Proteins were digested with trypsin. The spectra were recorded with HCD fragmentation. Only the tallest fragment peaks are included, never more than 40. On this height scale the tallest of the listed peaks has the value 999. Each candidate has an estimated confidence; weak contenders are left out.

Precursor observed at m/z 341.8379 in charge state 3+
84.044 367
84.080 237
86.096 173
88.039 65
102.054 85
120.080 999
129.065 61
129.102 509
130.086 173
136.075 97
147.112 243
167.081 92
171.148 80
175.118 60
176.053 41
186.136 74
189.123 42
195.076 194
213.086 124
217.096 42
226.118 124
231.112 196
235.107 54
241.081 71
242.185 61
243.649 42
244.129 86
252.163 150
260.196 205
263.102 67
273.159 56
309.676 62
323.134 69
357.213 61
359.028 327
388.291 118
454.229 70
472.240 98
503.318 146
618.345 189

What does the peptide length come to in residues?
It has 8 residues.

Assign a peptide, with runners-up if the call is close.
{"EEFDDKLK": "very high, 99%"}

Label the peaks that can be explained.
{"y1": 147.112, "y2": 260.196, "y3": 388.291, "y4": 503.318, "y4²⁺": 252.163, "y5": 618.345, "y5²⁺": 309.676, "y1-H2O": 129.102, "y1-NH3": 130.086, "y2-H2O": 242.185, "y3-NH3²⁺": 186.136, "y4-NH3²⁺": 243.649, "b2-H2O": 241.081, "a1": 102.054, "internal FD-CO": 235.107, "internal DK": 244.129, "internal FD": 263.102, "internal DKL": 357.213, "internal DDKL": 472.240, "Imm-E-H2O": 84.044, "Imm-K-NH3": 84.080, "Imm-L/I": 86.096, "Imm-D": 88.039, "Imm-F": 120.080}

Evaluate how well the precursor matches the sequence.
With a calculated m/z of 341.8380, the error comes to -0.2 ppm.

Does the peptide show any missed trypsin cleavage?
1 altogether: after K6.

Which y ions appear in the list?
y1, y2, y3, y4 and y5.